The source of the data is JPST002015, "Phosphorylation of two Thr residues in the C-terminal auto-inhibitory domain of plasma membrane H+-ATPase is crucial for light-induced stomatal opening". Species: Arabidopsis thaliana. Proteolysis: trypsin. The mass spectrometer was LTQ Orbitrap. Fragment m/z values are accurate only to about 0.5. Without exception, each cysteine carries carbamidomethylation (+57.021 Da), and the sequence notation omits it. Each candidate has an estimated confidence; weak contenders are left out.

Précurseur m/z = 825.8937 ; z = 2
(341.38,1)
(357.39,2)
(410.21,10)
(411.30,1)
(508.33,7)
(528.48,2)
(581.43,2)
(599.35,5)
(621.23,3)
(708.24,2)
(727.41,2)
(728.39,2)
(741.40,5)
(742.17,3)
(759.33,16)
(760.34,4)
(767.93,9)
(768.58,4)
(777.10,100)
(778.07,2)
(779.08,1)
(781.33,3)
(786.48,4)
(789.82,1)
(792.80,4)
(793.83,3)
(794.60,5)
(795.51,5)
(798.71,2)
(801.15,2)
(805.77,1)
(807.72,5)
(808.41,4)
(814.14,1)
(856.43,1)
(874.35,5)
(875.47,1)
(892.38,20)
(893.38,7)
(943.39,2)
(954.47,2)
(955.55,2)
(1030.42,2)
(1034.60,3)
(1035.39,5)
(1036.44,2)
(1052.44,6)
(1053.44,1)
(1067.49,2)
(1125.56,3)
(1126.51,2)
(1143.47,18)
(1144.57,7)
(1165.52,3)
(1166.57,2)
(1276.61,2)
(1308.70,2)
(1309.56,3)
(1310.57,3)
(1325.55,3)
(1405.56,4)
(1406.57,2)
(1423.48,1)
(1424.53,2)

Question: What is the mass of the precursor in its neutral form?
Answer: Neutral mass = 2 × (m/z − 1.00728) = 1649.773 Da.

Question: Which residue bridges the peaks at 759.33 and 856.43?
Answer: Observed 97.10, residue mass 97.05, matched to proline (P).

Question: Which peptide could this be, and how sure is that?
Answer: VKEELCPSSLPS[+79.9663]PK
Posterior probability: 0.99
Not ruled out: nothing close

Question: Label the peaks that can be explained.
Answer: 410.21 = y4-H3PO4; 508.33 = y4; 599.35 = b5; 621.23 = y5; 708.24 = y6; 741.40 = b6-H2O; 759.33 = b6; 760.34 = b6 iso1; 777.10 = prec-H3PO4 2+; 856.43 = b7; 874.35 = y8-H2O; 892.38 = y8; 893.38 = y8 iso1; 954.47 = y9-H3PO4; 955.55 = y9-H3PO4 iso1; 1030.42 = b9; 1035.39 = y9-NH3; 1036.44 = y9-NH3 iso1; 1052.44 = y9; 1053.44 = y9 iso1; 1067.49 = y10-H3PO4; 1125.56 = b10-H2O; 1143.47 = b10; 1144.57 = b10 iso1; 1165.52 = y10; 1166.57 = y10 iso1; 1309.56 = b12-H3PO4; 1310.57 = b12-H3PO4 iso1; 1325.55 = y12-H3PO4; 1405.56 = y12-H2O

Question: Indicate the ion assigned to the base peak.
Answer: m/z 777.10 corresponds to prec-H3PO4 2+, i.e. the whole peptide after loss of phosphoric acid.

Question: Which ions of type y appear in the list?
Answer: y4, y5, y6, y8, y9 and y10.

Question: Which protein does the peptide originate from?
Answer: Transcription factor ICE1 (SCRM, Q9LSE2), residues 392 to 405 (not unique: other genes encoding it, 1).

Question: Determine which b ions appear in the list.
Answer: b5, b6, b7, b9 and b10.